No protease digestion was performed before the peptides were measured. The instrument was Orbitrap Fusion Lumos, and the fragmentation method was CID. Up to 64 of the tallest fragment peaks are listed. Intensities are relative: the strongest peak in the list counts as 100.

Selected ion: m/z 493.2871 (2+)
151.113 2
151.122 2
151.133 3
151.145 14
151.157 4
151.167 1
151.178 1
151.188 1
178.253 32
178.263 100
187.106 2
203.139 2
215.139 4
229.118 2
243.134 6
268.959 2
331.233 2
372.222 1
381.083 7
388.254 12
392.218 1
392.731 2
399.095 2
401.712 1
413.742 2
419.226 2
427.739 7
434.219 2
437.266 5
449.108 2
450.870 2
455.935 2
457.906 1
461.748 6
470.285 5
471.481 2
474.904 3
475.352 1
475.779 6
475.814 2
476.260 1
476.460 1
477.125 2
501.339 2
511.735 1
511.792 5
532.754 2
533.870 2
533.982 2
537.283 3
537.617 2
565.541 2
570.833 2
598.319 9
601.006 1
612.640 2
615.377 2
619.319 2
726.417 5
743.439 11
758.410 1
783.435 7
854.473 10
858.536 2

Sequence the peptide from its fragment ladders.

A precursor at m/z 493.2871 with charge 2+ means a neutral mass of 984.560 Da.

Starting from water plus a proton (19.018), the y series reads from the C-terminus:
y2 203.139: +184.121 = perhaps A + L/I (order unknown)
y3 331.233: +128.094 = K
y4 388.254: +57.021 = G
y5 501.339: +113.085 = L/I
y6 615.377: +114.038 = N
y7 743.439: +128.062 = Q
Interval from the last y ion to the full peptide (MH+): 242.13 = perhaps E + L/I, or K + N (order unknown)

Beginning at a proton (1.007), read the b ions from the N-terminus:
b2 243.134: +242.127 = perhaps E + L/I, or K + N (order unknown)
b? 598.319: +355.185 = a gap of unknown composition
b? 783.435: +185.116 = perhaps G + K (order unknown)
b? 854.473: +71.038 = A
Remainder from the last b ion to MH+ minus water: 113.08 = L/I

Reading, N- to C-terminus: {242.127}QNLGKAL (unresolved stretches are given as masses). Any L could be I.

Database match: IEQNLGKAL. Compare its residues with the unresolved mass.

IE accounts for the 242.127 gap (calc. 242.127).
Calculated mass 984.560 Da; observed 984.560 Da.

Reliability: very high
Peak identities:
203.14  y2
331.23  y3
388.25  y4
501.34  y5
615.38  y6
743.44  y7
372.22  y7^2
243.13  b2
598.32  b5
783.44  b7
392.22  b7^2
854.47  b8
427.74  b8^2
726.42  y7-17
419.23  b8-17^2
215.14  a2